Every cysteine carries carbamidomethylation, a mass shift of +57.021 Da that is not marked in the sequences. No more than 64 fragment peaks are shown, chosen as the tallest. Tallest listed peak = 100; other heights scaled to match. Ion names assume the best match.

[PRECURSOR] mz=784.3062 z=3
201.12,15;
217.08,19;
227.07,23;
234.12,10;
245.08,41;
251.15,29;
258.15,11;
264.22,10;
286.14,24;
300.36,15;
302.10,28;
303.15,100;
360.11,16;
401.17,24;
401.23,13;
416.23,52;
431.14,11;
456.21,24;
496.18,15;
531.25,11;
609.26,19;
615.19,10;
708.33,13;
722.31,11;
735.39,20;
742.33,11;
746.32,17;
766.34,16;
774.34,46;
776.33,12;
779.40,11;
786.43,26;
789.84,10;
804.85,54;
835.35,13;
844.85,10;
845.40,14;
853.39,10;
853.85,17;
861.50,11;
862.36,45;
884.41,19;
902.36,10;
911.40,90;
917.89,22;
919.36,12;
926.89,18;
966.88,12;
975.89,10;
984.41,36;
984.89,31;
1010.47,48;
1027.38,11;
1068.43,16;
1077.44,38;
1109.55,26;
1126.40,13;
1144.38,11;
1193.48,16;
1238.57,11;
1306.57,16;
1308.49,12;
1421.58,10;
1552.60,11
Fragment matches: y2 (303.15), y3 (416.23), y4 (531.25), y6 (774.34), y7 (911.40), y7^2+ (456.21), y8 (1010.47), y9 (1109.55), y10 (1238.57), y14^2+ (853.85), y16^2+ (975.89), y19^2+ (1126.40), b3 (286.14), b4 (401.17), y13-H3PO4^2+ (776.33), y14-H3PO4^2+ (804.85), y14-H2O^2+ (844.85), y15-H3PO4^2+ (862.36), y15-H2O^2+ (902.36), y16-H3PO4^2+ (926.89), y16-H2O^2+ (966.88), y17-H3PO4^2+ (984.41), y19-H3PO4^2+ (1077.44), b11-H3PO4 (1144.38), b17-H3PO4^2+ (919.36), a3 (258.15), int(ED-CO) (217.08), int(ED-H2O) (227.07), int(ED) (245.08), int(IH) (251.15), int(GED) (302.10), int(DED) (360.11), int(GEDE) (431.14), int(HNED) (496.18)
Rank 1: VGEDEDGS(ph)DEEVVHNEDIHF
ID confidence: 0.99
Lower-ranked matches: none in contention
Modified residues: phosphorylation on S8 | Theoretical neutral mass: 2349.8911 Da | Precursor error: +2.4 ppm | Matched intensity: 68% | Bond coverage: 12 of 19 | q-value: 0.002 | From protein: E3 SUMO-protein ligase RanBP2 (RANBP2, P49792) | Termini: one end was not made by the enzyme | Order not shown by the fragments: G2-E3, E5-D6, G7-E10, N15-E16, H19-F20

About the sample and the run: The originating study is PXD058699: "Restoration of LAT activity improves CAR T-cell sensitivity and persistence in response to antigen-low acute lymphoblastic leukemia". Taxonomy: Homo sapiens. The study asks why CD22BBz CAR T-cells respond poorly to antigen-low leukemia, using SILAC phosphoproteomics. CD22BBz CAR Jurkat cells were co-incubated for 15 minutes with NALM6 cells expressing wild-type or low CD22. Heavy and light CAR-Jurkat cells were mixed per replicate, with label-flip in two of four replicates. Experimental condition: strain: Jurkat (CD22BBz CAR clone) co-incubated with NALM6; material: cells; time: 15 min co-incubation; extract: phosphopeptides (TiO2 and Fe-NTA enrichment); fraction: high pH fraction 6. Proteins were digested with trypsin. Acquisition: HCD on Q Exactive HF-X.